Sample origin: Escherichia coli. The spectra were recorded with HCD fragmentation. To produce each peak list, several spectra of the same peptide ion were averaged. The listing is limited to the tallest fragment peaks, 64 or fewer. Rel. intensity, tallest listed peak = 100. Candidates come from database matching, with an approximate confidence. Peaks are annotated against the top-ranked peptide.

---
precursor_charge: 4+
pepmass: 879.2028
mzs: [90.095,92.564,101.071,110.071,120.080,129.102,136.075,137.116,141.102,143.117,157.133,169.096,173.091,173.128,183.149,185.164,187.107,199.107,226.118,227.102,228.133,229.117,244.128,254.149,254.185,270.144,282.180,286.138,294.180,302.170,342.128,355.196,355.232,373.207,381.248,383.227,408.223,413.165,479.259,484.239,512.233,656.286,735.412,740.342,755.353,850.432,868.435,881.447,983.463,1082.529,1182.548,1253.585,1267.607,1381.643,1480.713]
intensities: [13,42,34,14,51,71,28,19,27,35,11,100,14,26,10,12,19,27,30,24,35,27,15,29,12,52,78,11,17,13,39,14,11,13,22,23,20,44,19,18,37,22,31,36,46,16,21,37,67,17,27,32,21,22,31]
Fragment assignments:
| m/z | ion |
|---|---|
| 294.180 | y2 |
| 408.223 | y3 |
| 479.259 | y4 |
| 735.412 | y6 |
| 850.432 | y7 |
| 1182.548 | y10 |
| 1253.585 | y11 |
| 1381.643 | y12 |
| 1480.713 | y13 |
| 881.447 | y16²⁺ |
| 244.128 | b2 |
| 656.286 | b6 |
| 755.353 | b7 |
| 868.435 | b8 |
| 983.463 | b9 |
| 1082.529 | b10 |
| 1267.607 | b12 |
| 129.102 | y1-H2O |
| 226.118 | b2-H2O |
| 227.102 | b2-NH3 |
| 270.144 | int(TPA) |
| 282.180 | int(PAI) |
| 286.138 | int(DAV) |
| 302.170 | int(TVT) |
| 342.128 | int(PED) |
| 355.196 | int(KPE) |
| 373.207 | int(ATVT) |
| 381.248 | int(PAIV) |
| 383.227 | int(TPAI) |
| 413.165 | int(PEDA) |
| 512.233 | int(PEDAV) |
| 101.071 | imm(Q) |
| 120.080 | imm(F) |
Peptide candidates:
1) DKPEDAVLDVQGIATVTPAIVQACTQDKQANFK 0.99
Mods: none | Molecular formula: C152H249N41O52S | Calculated monoisotopic mass: 3512.7821 Da | Share of listed intensity explained: 64% | Protein match: Acid stress chaperone HdeA (hdeA, P0AES9) | Residues: 64-96 | Species: Escherichia coli